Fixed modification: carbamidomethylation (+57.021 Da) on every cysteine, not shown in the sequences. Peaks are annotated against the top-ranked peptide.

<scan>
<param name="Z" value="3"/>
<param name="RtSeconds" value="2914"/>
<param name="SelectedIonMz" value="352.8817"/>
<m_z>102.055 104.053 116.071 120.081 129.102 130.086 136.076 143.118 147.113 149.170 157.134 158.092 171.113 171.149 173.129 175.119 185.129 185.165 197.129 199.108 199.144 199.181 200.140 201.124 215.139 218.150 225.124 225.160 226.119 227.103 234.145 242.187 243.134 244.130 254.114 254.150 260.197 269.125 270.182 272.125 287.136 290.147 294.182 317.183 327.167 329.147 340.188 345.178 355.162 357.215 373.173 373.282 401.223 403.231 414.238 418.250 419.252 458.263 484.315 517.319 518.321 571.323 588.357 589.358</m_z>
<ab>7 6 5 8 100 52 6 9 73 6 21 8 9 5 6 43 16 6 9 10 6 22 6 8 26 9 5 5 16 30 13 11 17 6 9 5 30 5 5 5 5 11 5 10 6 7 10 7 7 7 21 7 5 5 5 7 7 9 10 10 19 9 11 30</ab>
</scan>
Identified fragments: [(147.113, "y_1 +K"), (260.197, "y_2 +I"), (373.282, "y_3 +I"), (234.145, "y_6^3 +TPE"), (242.187, "b_2 +LK"), (357.215, "b_3 +D"), (458.263, "b_4 +T"), (129.102, "y_1-H2O"), (130.086, "y_1-NH3"), (484.315, "y_4-H2O"), (225.160, "b_2-NH3"), (340.188, "b_3-NH3"), (327.167, "internal-KDT-H2O"), (345.178, "internal-KDT"), (102.055, "immonium E")]
Peptide: LKDTPEIIK
Confidence: 99%
Elemental formula: C48H85N11O15 | Calculated mass: 1055.6227 Da | Precursor error: +0.6 ppm | Matched intensity: 40% | Measured neutral mass: 1055.623 Da

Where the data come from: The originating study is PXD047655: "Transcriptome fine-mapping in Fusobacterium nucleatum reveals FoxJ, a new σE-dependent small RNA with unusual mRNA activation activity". The specimen is from Fusobacterium nucleatum subsp. nucleatum ATCC 23726. Recorded for this sample: strain: ATCC 23726; material: cells; genome: NZ_CP028109.1. Proteins were subjected to digestion with trypsin. Tandem mass spectra were obtained on Orbitrap Fusion by means of HCD fragmentation.